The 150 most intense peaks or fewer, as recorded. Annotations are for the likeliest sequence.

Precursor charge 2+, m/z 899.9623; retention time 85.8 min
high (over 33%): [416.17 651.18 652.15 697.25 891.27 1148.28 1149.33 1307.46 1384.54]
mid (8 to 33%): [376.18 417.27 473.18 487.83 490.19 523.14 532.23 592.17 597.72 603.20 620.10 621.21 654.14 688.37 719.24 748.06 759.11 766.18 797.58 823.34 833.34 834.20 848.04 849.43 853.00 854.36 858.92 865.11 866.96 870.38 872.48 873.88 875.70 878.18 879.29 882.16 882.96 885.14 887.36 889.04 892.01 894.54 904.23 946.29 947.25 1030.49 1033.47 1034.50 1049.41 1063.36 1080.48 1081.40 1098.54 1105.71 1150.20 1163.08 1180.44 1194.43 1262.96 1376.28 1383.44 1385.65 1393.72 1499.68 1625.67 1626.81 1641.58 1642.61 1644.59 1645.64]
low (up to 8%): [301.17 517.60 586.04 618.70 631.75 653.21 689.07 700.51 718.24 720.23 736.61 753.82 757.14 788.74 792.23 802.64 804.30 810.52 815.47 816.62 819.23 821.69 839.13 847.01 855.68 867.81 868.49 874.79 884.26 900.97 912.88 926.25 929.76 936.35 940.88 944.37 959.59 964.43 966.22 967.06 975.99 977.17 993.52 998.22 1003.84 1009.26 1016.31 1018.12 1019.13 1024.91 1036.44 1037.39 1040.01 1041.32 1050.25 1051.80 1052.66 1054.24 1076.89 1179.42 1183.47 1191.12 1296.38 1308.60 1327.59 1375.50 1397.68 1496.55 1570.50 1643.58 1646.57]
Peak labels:
651.18: y5
766.18: y6
966.22: y8
1080.48: y9
1179.42: y10
1383.44: y12
301.17: b1
416.17: b2
473.18: b3
620.10: b4
719.24: b5
833.34: b6
946.29: b7
1033.47: b8
1148.28: b9
1063.36: y9-17
1016.31: b8-17
592.17: a4
891.27: p-18^2+
417.27: b2 iso1
621.21: b4 iso1
720.23: b5 iso1
Interpretation: (+229.16)-ADGFVNLSDFTVER
Certainty: 0.99
PTMs: a TMT 6/10/11-plex tag on the N-terminus
Matched intensity: 24%
Bond coverage: 9 of 13
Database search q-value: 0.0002
Protein: Interactor protein for cytohesin exchange factors 1 (Ipcef1, Q5DU31)
Stretches of unproven order: F10-R14

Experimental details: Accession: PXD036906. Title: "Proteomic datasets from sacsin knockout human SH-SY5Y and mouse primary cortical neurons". The origin of the sample is Mus musculus. The digestion used trypsin. The peptide ions were fragmented by CID. Fragment m/z values are accurate only to about 0.5.